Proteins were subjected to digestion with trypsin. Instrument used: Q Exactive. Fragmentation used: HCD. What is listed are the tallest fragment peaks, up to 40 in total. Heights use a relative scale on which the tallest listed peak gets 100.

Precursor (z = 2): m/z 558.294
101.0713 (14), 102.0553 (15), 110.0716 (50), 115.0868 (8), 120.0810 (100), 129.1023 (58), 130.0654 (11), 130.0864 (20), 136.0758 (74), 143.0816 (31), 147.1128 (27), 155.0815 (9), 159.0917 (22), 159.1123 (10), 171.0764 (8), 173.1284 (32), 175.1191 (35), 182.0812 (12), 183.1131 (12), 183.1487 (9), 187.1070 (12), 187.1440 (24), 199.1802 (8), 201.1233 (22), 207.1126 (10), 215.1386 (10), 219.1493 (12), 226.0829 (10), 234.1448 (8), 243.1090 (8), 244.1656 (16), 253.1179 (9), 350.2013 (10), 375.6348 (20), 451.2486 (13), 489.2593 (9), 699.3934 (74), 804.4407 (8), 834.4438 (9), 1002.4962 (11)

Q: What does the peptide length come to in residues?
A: Number of residues: 9.

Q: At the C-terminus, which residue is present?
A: It is arginine (R).

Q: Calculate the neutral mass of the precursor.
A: Result 1114.573 Da; calc: (m/z − 1.00728) × 2.

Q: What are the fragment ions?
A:
y1 +R 175.1191
y3 +WQ 489.2593
y5 +PL 699.3934
y5^2 350.2013
y8 +STD 1002.4962
b2 +IS 201.1233
b2-H2O 183.1131
a2 173.1284
imm. Q 101.0713
imm. W 159.0917

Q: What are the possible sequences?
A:
1) ISTDPLWQR - 99%

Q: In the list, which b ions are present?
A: b2.

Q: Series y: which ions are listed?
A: y1, y3, y5 and y8.